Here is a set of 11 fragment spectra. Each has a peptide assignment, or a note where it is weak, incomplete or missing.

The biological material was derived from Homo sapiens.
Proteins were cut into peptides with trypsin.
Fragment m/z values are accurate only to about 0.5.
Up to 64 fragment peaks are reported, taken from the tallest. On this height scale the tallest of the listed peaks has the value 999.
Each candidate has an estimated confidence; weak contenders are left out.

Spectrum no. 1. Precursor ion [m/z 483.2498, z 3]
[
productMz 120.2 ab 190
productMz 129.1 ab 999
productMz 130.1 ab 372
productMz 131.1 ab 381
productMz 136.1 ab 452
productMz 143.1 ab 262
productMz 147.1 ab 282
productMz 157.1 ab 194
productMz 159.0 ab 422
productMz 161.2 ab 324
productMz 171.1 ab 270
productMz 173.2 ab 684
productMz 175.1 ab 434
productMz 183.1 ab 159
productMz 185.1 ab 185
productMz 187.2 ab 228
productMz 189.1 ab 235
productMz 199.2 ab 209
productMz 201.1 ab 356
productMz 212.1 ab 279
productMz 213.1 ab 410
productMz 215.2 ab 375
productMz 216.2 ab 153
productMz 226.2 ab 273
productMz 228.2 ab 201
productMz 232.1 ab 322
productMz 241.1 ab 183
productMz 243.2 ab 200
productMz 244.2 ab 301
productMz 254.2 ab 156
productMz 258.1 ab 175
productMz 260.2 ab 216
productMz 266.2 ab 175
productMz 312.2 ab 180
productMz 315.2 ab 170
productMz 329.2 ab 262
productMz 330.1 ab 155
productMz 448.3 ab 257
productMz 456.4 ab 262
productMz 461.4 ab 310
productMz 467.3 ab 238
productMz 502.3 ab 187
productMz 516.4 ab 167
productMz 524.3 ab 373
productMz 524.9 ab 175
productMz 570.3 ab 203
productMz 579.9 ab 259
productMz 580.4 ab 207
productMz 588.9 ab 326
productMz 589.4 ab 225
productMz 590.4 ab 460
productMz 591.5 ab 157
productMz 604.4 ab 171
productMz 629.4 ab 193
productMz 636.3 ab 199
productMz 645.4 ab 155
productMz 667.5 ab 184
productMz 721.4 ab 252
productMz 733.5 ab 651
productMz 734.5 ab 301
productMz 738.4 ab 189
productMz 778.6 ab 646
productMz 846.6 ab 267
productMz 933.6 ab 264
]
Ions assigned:
175.1	y1 +R
232.1	y2 +G
461.4	y4 +TK
590.4	y5 +E
733.5	y6 +E(+14.02)
846.6	y7 +L
933.6	y8 +S
467.3	y8^2
312.2	y8^3
524.3	y9^2 +N
588.9	y10^2 +E
645.4	y11^2 +L
159.0	b2 +AS
157.1	y1-H2O
254.2	b3-H2O
131.1	a2
244.2	a3
591.5	y5 isotope
734.5	y6 isotope
Putative IDs:
* ASLENSLE(+14.02)ETKGR	0.60
* ASLENSLEE(+14.02)TKGR	0.25

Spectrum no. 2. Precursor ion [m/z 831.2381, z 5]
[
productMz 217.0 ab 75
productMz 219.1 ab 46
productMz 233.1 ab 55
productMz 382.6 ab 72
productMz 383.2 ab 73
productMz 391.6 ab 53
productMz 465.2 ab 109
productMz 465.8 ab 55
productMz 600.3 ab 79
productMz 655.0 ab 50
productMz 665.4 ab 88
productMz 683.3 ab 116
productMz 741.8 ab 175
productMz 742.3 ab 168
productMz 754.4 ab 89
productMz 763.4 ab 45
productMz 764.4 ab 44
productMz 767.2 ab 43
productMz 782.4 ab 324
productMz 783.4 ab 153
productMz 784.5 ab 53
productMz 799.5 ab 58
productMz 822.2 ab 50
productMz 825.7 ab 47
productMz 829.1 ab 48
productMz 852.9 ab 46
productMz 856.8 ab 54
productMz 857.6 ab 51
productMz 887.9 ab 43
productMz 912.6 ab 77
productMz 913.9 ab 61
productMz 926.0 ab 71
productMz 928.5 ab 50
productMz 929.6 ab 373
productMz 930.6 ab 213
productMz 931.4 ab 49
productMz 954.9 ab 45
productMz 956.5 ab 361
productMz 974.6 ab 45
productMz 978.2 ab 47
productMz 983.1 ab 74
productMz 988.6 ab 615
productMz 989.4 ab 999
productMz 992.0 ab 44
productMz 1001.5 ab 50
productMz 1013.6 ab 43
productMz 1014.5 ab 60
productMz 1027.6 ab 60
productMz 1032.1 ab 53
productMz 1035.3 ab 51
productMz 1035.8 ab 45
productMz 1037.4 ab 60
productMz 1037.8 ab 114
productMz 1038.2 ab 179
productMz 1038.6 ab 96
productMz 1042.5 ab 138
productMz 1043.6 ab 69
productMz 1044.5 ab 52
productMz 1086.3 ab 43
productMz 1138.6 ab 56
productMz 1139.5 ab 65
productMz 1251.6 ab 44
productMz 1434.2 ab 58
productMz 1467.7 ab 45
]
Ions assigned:
600.3	y5
763.4	y6 +Y
1138.6	y9 +NNF
1251.6	y10 +L
1467.7	y12 +CL
956.5	y26^3
988.6	y27^3 +P
683.3	b7
782.4	b8 +V
391.6	b8^2
929.6	b9 +F
465.2	b9^2
665.4	b7-H2O
754.4	a8
1014.5	a10
1042.5	b10 or b19^2
783.4	b8 isotope
930.6	b9 isotope
Putative IDs:
* RTVAAPSVFIFPPSDEQLKSGTASVVCLLNNFYPREAK	0.99
Matched intensity: 43%
From protein: Immunoglobulin kappa constant (IGKC, P01834)
Taxon: Homo sapiens
Residues whose order the peaks leave open: R1-S7, I10-F11, P13-V26, C27-L28, N30-F32, P34-K38

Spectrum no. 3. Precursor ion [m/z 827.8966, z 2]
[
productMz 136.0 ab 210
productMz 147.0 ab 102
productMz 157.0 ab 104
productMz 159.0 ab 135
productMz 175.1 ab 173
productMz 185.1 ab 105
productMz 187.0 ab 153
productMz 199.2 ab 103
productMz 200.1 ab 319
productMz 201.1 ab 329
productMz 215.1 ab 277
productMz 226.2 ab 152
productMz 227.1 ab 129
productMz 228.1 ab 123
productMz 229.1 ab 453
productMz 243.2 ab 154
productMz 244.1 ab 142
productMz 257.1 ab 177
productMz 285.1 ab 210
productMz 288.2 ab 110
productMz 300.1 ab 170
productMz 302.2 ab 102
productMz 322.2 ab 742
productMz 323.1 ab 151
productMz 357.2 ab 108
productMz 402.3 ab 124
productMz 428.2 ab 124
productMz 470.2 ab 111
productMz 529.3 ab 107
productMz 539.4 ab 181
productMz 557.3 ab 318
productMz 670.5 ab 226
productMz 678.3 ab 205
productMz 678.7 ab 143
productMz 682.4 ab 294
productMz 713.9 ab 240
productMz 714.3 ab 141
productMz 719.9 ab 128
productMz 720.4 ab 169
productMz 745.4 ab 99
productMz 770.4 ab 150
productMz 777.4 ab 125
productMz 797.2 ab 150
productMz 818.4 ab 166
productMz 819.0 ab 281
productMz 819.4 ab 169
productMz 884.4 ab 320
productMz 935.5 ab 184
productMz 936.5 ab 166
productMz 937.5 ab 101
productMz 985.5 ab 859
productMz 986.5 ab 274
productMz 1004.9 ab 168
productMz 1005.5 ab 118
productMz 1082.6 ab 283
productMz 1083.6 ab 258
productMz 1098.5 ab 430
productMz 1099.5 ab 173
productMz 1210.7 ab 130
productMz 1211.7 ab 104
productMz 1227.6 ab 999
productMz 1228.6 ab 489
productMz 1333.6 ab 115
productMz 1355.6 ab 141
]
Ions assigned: no assignments
Putative IDs: no reliable match

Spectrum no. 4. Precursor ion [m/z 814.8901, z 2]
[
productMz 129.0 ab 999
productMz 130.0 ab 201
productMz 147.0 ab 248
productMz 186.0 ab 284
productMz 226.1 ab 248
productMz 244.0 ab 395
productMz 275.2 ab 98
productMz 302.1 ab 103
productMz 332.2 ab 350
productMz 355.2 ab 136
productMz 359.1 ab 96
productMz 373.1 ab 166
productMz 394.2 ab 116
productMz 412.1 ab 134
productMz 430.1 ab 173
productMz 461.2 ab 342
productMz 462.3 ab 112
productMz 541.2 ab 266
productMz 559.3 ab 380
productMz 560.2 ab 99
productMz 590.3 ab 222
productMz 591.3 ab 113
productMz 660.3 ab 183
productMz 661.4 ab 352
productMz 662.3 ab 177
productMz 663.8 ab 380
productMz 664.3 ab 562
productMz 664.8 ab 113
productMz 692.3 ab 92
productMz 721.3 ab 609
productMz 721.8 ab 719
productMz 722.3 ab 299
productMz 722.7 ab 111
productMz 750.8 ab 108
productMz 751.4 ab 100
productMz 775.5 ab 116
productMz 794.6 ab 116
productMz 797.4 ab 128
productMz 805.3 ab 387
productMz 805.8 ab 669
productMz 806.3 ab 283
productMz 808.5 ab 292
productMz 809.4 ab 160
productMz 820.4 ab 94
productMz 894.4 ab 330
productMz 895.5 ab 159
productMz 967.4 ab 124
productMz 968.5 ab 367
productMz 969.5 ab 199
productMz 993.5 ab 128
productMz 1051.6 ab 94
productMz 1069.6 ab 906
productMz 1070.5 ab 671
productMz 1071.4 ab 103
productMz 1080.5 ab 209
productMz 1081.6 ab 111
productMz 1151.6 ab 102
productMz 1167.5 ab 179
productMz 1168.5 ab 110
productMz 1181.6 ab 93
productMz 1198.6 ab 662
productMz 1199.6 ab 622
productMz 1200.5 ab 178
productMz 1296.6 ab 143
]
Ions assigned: no assignments
Putative IDs: unknown

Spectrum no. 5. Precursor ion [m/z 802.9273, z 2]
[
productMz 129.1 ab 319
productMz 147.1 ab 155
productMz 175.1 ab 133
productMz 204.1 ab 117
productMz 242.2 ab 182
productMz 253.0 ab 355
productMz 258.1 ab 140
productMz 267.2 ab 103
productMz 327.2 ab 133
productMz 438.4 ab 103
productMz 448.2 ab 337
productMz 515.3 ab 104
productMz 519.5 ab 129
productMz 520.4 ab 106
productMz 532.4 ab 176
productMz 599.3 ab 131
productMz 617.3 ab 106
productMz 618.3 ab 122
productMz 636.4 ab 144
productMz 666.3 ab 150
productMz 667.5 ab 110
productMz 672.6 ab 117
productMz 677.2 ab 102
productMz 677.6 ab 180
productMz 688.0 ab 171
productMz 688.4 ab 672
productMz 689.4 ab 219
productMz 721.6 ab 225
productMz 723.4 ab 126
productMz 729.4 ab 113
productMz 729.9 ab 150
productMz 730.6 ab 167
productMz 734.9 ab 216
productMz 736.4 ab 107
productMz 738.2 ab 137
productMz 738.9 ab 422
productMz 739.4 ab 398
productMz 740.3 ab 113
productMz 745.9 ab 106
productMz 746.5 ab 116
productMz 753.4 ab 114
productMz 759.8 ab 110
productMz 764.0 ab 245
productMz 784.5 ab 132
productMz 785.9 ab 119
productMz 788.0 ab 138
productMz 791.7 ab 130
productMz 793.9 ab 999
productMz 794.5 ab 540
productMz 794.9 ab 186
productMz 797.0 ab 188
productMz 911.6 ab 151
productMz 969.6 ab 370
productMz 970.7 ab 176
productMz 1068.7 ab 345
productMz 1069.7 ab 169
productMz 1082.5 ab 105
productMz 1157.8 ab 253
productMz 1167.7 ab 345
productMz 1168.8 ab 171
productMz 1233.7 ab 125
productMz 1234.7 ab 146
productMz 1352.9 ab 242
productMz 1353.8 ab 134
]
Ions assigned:
175.1	y1 +R
515.3	y4 +QVL
969.6	y8
1068.7	y9 +V
1167.7	y10 +V
1352.9	y12 +GK
677.2	y12^2
253.0	b2 +HD
438.4	b4 +GK
636.4	b6 +VV
723.4	b7 +S
793.9	p-H2O^2
970.7	y8 isotope
1069.7	y9 isotope
1168.8	y10 isotope
1353.8	y12 isotope
Putative IDs:
* HDGKVVSTHEQVLR	0.99
Matched intensity: 31%
From protein: Keratin, type I cytoskeletal 14 (KRT14, P02533)
Taxon: Homo sapiens
Residues whose order the peaks leave open: H1-D2, G3-K4, T8-E10, Q11-L13

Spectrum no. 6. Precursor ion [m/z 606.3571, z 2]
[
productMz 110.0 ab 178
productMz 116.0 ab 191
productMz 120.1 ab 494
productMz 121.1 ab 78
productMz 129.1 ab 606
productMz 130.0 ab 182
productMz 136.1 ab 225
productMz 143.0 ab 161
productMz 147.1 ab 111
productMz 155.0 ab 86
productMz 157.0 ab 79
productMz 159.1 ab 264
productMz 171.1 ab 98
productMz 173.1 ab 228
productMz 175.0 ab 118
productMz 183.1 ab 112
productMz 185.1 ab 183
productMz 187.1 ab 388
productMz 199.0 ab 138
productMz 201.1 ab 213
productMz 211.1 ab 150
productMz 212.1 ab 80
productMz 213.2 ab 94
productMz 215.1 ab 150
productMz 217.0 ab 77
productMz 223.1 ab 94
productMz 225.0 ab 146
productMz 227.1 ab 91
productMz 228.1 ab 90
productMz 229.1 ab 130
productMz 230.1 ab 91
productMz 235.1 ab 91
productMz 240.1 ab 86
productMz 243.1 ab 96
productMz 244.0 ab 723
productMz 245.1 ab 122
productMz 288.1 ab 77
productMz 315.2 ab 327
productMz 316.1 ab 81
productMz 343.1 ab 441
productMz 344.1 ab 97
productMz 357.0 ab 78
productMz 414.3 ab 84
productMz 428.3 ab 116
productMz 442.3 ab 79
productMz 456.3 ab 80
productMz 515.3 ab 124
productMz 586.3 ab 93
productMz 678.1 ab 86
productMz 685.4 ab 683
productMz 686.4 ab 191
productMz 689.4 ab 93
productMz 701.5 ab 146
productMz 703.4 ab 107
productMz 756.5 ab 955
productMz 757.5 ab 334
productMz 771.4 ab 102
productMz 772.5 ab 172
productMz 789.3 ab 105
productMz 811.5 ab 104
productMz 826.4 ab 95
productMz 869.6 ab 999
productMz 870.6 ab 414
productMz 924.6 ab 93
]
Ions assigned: no assignments
Putative IDs: not identified

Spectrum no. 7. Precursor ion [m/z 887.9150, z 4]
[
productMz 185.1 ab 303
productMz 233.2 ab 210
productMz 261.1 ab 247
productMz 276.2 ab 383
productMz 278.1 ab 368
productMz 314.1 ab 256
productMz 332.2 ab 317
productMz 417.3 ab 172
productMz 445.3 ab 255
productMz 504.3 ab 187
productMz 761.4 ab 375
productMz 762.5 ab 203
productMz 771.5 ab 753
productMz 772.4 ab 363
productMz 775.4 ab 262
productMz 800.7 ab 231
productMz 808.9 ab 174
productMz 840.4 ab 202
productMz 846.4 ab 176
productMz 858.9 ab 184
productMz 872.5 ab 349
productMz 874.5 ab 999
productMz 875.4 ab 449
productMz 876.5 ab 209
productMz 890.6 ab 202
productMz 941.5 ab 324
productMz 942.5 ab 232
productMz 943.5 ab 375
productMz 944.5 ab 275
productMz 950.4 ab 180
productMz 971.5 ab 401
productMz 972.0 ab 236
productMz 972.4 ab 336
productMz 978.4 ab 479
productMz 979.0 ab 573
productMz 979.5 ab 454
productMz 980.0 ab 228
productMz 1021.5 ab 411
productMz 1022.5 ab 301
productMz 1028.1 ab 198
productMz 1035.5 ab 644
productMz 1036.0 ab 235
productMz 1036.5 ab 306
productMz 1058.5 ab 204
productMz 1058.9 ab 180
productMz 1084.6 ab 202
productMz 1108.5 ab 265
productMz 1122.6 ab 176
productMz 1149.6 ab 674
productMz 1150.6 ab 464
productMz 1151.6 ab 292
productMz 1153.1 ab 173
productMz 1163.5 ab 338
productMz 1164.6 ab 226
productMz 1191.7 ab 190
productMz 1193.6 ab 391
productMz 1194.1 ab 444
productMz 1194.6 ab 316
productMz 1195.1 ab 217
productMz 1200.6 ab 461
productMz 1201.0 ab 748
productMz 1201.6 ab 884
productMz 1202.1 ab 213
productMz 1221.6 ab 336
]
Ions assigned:
278.1	y2 +MK
840.4	y7
941.5	y8 +T
1084.6	y9 +E(+14.02)
1221.6	y10 +H
950.4	y16^2
978.4	y17^2 +G
1201.0	y21^2
800.7	y21^3
761.4	b6
874.5	b7 +L
1021.5	b8 +F
1149.6	b9 +Q
261.1	y2-NH3
1191.7	y21-H2O^2
276.2	a2
846.4	a7
1108.5	y19^2 or b19^2
762.5	b6 isotope
875.4	b7 isotope
942.5	y8 isotope
1022.5	b8 isotope
1150.6	b9 isotope
Putative IDs:
* FRC(+57.02)PEALFQPSFLGMESC(+57.02)GIHE(+14.02)TTFNSIMK	0.35

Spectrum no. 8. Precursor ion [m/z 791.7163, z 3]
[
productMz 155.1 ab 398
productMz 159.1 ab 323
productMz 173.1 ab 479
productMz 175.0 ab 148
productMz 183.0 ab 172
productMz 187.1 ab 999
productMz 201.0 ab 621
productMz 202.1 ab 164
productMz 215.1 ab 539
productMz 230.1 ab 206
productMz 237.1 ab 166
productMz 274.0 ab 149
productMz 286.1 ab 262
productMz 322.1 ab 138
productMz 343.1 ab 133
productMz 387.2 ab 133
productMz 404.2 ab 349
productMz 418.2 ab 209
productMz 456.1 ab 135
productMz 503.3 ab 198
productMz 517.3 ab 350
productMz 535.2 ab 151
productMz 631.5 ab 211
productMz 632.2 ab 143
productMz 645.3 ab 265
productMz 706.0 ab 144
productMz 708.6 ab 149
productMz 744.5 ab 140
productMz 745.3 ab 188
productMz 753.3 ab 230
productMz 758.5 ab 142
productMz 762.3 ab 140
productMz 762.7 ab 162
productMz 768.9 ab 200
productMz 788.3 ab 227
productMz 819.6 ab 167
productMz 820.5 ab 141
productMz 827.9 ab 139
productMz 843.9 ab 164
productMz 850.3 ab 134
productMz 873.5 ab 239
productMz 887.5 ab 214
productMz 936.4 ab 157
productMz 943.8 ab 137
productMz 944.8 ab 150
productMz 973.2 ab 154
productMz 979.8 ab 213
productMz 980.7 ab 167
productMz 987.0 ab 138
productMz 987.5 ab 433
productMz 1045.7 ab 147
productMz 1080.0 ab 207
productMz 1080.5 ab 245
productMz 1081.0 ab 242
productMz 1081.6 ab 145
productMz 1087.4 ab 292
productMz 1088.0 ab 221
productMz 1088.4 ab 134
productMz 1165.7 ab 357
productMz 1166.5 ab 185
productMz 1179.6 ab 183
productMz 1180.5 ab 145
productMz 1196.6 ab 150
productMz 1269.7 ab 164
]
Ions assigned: no assignments
Putative IDs: unidentified

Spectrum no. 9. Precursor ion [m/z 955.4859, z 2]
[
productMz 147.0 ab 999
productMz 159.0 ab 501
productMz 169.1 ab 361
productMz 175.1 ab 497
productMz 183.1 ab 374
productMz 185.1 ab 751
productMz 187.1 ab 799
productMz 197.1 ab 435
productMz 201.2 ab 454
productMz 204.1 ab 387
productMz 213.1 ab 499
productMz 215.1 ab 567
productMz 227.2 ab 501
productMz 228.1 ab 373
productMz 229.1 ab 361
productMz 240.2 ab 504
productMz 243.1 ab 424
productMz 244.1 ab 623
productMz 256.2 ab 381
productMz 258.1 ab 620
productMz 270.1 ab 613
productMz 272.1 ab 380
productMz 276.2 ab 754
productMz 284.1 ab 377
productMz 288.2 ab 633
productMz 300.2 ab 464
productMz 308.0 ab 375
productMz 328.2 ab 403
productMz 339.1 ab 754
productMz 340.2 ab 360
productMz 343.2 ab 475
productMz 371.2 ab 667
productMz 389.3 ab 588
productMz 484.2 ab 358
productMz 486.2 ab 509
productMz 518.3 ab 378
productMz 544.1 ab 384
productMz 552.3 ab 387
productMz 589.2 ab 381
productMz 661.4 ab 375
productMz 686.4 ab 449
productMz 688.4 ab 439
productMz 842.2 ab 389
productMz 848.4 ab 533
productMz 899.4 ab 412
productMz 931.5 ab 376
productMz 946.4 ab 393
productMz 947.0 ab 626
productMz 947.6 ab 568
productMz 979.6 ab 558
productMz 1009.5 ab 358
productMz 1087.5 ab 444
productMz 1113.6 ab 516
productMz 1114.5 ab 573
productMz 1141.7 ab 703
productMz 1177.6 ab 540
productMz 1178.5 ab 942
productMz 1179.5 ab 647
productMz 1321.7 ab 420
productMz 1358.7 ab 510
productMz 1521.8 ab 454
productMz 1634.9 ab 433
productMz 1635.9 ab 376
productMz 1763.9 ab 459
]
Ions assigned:
147.0	y1 +K
276.2	y2 +E
389.3	y3 +L
552.3	y4 +Y
979.6	y8
1321.7	y11 +LND
661.4	y11^2
848.4	y14^2 +MQN(+0.98)
215.1	b2 +IT
589.2	b5 +MQN(+0.98)
931.5	b8 +LND
1087.5	b9 +R
1358.7	b12 +LAS
1521.8	b13 +Y
1634.9	b14 +L
1763.9	b15 +E
197.1	b2-H2O
328.2	b3-H2O
187.1	a2
946.4	p-H2O^2
1635.9	b14 isotope
Putative IDs:
* ITMQN(+0.98)LNDRLASYLEK	0.95
Matched intensity: 33%
From protein: Keratin, type I cytoskeletal 13 (KRT13, P13646)
Taxon: Homo sapiens
Residues whose order the peaks leave open: I1-T2, M3-N5, L6-D8, L10-S12

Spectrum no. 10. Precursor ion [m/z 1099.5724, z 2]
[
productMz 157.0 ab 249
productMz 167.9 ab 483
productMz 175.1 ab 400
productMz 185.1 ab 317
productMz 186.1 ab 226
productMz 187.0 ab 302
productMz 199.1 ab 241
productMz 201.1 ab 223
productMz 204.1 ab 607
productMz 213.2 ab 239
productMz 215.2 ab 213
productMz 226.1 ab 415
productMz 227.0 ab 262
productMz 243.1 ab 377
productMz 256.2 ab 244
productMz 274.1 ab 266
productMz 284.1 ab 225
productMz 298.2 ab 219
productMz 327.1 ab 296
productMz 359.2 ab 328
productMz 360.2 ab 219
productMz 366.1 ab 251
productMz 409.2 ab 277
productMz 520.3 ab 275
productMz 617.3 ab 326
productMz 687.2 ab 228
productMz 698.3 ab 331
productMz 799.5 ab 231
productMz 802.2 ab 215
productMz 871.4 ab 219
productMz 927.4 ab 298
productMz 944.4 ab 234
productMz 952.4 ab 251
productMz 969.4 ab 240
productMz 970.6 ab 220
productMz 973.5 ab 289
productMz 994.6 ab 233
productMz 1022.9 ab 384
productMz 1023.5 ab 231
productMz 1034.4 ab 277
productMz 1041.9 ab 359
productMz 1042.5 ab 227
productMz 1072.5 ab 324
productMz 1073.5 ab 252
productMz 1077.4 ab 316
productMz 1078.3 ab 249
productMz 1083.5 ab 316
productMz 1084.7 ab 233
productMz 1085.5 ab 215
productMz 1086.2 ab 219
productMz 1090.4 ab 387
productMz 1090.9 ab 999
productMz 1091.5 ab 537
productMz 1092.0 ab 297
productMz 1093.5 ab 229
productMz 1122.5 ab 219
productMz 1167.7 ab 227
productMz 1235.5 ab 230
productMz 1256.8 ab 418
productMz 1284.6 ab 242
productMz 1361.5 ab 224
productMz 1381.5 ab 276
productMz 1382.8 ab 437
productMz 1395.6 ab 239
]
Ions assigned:
175.1	y1 +R
359.2	y3 +LA
617.3	y5 +E(+14.02)D
944.4	y8 +QAK
1072.5	y9 +Q
1256.8	y11 +AL
1042.5	y18^2
243.1	b2 +NK
698.3	b6
1382.8	b12
157.0	y1-H2O
927.4	y8-NH3
1167.7	y10-H2O
226.1	b2-NH3
215.2	a2
799.5	a7 or y7-NH3
1090.9	p-H2O^2
1091.5	p-NH3^2
1073.5	y9 isotope
Putative IDs:
* NKLNDLEDALQQAKE(+14.02)DLAR	0.55
* NKLNDLEDALQQAKED(+14.02)LAR	0.30
From protein: Keratin, type II cytoskeletal 1 (KRT1, P04264)
Taxon: Homo sapiens

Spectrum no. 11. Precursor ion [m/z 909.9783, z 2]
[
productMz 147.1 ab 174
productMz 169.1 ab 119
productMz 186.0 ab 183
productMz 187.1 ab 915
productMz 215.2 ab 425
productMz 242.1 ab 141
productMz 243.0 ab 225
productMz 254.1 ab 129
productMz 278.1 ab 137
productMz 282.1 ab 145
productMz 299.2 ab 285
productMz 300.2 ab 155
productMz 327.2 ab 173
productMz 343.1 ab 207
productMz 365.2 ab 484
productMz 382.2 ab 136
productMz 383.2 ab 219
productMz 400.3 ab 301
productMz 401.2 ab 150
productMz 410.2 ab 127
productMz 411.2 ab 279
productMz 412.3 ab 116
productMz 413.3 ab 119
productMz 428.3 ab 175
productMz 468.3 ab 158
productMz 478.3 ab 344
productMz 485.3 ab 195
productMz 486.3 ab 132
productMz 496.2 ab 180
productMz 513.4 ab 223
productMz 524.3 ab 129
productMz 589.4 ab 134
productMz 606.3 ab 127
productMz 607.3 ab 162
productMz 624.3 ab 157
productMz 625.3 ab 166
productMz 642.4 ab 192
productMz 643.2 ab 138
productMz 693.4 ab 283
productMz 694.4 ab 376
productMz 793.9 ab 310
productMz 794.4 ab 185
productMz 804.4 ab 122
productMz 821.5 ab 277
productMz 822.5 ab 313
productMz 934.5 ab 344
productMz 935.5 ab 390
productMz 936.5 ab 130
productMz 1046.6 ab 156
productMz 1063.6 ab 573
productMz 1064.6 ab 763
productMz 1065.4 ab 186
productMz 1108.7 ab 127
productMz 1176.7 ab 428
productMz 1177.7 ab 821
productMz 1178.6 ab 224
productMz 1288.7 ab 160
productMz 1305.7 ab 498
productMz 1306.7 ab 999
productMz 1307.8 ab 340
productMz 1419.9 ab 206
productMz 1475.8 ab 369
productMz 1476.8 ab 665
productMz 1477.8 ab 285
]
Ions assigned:
147.1	y1 +K
278.1	y2 +M
365.2	y3 +S
478.3	y4 +L
607.3	y5 +Q(+0.98)
694.4	y6 +S
822.5	y7 +Q
935.5	y8 +L
468.3	y8^2
1064.6	y9 +E
1177.7	y10 +I
1306.7	y11 +E
1419.9	y12 +L
1476.8	y13 +G
215.2	b2 +TL
343.1	b3 +Q
400.3	b4 +G
513.4	b5 +L
642.4	b6 +E
804.4	y7-H2O
1046.6	y9-H2O
1288.7	y11-H2O
382.2	b4-H2O
383.2	b4-NH3
496.2	b5-NH3
624.3	b6-H2O
625.3	b6-NH3
1108.7	b10-NH3
187.1	a2
485.3	a5
589.4	y5-H2O or y10^2
936.5	y8 isotope
1065.4	y9 isotope
1178.6	y10 isotope
1307.8	y11 isotope
1477.8	y13 isotope
Putative IDs:
* TLQGLEIELQSQ(+0.98)LSMK	0.35
* TIQGLEIELQSQ(+0.98)LSMK	0.35
* TLQGLEIELQ(+0.98)SQLSMK	0.25